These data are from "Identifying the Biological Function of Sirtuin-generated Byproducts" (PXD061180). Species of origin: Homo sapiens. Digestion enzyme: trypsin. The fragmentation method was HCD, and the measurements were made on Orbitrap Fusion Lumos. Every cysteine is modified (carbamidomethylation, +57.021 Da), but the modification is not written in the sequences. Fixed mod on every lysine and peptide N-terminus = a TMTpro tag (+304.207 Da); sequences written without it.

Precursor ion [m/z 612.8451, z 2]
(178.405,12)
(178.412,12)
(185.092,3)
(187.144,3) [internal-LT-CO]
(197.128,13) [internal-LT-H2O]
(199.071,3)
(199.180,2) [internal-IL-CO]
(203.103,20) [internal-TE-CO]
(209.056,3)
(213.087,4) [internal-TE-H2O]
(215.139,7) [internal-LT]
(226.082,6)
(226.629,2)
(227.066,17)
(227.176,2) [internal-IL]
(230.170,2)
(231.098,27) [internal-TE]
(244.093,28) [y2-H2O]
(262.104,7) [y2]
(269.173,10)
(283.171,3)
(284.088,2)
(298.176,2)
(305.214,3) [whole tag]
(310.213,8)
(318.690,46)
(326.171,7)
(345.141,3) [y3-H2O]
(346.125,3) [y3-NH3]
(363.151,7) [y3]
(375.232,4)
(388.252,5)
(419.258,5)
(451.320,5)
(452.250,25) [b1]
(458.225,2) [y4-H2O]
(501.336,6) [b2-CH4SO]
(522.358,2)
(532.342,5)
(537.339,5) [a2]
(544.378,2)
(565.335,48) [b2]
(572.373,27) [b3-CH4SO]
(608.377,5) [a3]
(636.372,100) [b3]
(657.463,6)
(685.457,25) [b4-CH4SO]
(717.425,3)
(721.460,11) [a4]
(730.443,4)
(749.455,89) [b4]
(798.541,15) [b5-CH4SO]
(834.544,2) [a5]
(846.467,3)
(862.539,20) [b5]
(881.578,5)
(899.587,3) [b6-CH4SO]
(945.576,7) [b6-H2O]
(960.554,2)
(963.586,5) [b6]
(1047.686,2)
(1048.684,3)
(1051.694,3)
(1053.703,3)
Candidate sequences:
#1 M[Oxidation]IAILTEN (secure)
Mods: oxidation on M1
Chemical formula: C47[13C]7H94N10[15N]2O17S
Monoisotopic mass: 1223.6756 Da
Explained intensity: 72%
Bond coverage: 6 of 7
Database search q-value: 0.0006
Species: Homo sapiens
Measured neutral mass: 1223.676 Da
Specificity: one end was not made by the enzyme